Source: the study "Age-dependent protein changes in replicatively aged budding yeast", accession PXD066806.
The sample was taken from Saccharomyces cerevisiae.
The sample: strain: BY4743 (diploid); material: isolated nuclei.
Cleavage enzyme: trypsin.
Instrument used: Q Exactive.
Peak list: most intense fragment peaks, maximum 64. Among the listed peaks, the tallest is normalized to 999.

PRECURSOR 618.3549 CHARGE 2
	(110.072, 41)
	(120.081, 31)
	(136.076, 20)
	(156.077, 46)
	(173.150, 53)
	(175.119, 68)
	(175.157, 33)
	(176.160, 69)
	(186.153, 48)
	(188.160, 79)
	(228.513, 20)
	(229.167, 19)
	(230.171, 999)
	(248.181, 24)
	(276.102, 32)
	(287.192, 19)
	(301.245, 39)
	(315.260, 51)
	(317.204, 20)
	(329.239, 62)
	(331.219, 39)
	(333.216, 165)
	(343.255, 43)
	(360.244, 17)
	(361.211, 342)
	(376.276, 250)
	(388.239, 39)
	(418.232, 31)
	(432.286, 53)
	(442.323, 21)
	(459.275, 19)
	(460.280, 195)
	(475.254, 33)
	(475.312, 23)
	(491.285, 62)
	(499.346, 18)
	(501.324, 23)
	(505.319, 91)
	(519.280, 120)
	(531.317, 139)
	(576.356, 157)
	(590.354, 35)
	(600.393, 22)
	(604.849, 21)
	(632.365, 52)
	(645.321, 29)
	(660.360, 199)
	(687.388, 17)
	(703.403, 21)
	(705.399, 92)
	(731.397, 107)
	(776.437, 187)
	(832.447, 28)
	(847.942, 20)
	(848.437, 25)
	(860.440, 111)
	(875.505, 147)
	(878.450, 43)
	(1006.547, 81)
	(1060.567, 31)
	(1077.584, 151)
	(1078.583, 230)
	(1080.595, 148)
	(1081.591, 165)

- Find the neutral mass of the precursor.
  1234.695 Da, found by subtracting 1.00728 from the m/z and multiplying the difference by 2.

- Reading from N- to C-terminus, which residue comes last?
  Lysine (K)

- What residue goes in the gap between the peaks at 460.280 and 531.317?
  Here the gap is 71.037, a match for alanine (A) with its residue mass of 71.037.

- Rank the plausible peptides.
  [TMT6plex]-MVAEAEK[TMT6plex]
Est. probability: 99%
Close rivals: none found

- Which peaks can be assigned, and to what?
  230.171: tag ion, 361.211: b1, 376.276: y1, 660.360: b4, 460.280: b2, 776.437: y5, 333.216: a1, 576.356: y3, 875.505: y6, 531.317: b3, 860.440: b6, 731.397: b5, 705.399: y4, 505.319: y2, 432.286: a2, 632.365: a4, 832.447: a6, 703.403: a5, 687.388: y4-H2O

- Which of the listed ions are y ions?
  y1, y2, y3, y4, y5 and y6.